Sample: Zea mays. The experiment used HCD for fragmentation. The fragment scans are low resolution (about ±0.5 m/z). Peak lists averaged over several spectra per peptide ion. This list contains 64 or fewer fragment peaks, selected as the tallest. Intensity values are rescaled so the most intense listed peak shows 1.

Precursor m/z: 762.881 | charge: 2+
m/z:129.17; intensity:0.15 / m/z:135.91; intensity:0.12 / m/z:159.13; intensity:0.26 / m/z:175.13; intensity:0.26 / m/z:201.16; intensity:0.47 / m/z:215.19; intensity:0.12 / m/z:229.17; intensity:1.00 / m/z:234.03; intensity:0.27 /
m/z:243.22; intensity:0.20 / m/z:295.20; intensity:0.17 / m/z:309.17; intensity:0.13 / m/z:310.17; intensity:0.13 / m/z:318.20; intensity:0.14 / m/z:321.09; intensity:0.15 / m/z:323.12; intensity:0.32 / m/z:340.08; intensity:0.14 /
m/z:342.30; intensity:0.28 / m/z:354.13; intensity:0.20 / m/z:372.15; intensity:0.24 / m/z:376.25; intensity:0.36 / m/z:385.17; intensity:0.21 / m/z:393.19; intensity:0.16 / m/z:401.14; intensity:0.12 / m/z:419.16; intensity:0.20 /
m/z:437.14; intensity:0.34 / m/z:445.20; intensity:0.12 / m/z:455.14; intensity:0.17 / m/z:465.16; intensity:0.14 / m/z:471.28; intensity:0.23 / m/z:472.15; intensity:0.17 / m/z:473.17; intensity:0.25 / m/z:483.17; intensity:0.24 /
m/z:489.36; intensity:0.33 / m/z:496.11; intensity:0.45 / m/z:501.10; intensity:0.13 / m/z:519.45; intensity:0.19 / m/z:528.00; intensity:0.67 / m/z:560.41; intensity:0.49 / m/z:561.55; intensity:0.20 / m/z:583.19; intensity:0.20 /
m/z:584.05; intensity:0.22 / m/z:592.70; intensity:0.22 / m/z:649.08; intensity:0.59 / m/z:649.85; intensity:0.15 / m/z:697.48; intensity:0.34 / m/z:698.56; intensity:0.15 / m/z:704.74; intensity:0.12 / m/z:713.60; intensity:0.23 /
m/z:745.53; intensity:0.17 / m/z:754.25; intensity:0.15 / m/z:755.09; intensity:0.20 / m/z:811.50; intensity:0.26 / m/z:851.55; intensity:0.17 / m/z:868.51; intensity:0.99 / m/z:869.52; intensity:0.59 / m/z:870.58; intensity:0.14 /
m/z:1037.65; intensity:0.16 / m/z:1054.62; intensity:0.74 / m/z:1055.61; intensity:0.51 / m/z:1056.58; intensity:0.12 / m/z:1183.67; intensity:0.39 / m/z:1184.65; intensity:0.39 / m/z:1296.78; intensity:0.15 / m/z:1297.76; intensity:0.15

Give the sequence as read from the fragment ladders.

The precursor is at m/z 762.881, its charge is 2+, and its neutral mass is 1523.747 Da.

Start at 19.018 (water plus a proton) and follow the y series from the C-terminus:
y1 175.13: +156.11 = R
y3 376.25: +201.12 = possibly N + S
y4 489.36: +113.11 = L/I
y5 560.41: +71.05 = A
y6 697.48: +137.07 = H
y7 811.50: +114.02 = N
y8 868.51: +57.01 = G
y9 1054.62: +186.11 = W
y10 1183.67: +129.05 = E
y11 1296.78: +113.11 = L/I
Interval from the last y ion to the full peptide (MH+): 227.97 = possibly D + L/I, or E + V, or M + P, or N + N

Beginning at a proton (1.007), read the b ions from the N-terminus:
b2 229.17: +228.16 = possibly D + L/I, or E + V, or M + P, or N + N
b3 342.30: +113.13 = L/I
b4 471.28: +128.98 = E

The steps fix [228.16]LEWGNHAL[201.12]R, where a mass stands for residues that they leave open. L stands for leucine or isoleucine, which have the same mass.

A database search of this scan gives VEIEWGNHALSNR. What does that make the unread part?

228.16: VE, 228.111 by calculation
201.12: SN, 201.075 by calculation
Total: 1523.748 Da calculated, 1523.747 Da from the precursor.

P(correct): 0.99
Interpreted peaks:
imm(W)	159.13
y1	175.13
a2	201.16
b2	229.17
b3	342.30
y3	376.25
b4	471.28
y4	489.36
y9^2	528.00
y5	560.41
y5+i	561.55
y11^2	649.08
y6	697.48
y6+i	698.56
y12^2	713.60
y7	811.50
y8	868.51
y8+i	869.52
y9	1054.62
y9+i	1055.61
y10	1183.67
y11	1296.78
y11+i	1297.76